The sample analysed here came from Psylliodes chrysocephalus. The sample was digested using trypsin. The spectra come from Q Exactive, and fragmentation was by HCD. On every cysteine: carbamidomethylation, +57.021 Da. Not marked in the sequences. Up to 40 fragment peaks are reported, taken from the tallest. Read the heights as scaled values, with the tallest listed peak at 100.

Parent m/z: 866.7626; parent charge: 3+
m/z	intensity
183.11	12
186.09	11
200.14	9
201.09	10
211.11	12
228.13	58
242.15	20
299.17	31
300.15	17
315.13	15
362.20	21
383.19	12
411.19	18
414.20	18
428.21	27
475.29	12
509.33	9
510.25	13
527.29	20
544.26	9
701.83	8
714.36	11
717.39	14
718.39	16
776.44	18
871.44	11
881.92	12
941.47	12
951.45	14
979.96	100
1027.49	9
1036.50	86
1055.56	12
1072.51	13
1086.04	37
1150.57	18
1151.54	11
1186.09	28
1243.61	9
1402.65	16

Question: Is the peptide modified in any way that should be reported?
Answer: No.

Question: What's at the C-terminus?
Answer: Lysine, K.

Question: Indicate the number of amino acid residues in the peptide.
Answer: Residues: 23.

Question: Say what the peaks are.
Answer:
362.20,y3
475.29,y4
718.39,y6
1055.56,y9
871.44,y15^2+
951.45,y16^2+
979.96,y17^2+
1036.50,y18^2+
1086.04,y19^2+
1150.57,y20^2+
1186.09,y21^2+
228.13,b2
299.17,b3
428.21,b4
527.29,b5
211.11,b2-NH3
411.19,b4-NH3
510.25,b5-NH3
200.14,a2
186.09,int NA
201.09,int AE
300.15,int AEV
315.13,int NAE
414.20,int NAEV

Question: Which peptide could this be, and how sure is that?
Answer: LNAEVIGCSIDSHFSHLGWINTK (confident, 99%)

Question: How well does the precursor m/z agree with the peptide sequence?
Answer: m/z (calc) = 866.7638; error = -1.4 ppm.

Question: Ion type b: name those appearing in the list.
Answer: b2, b3, b4 and b5.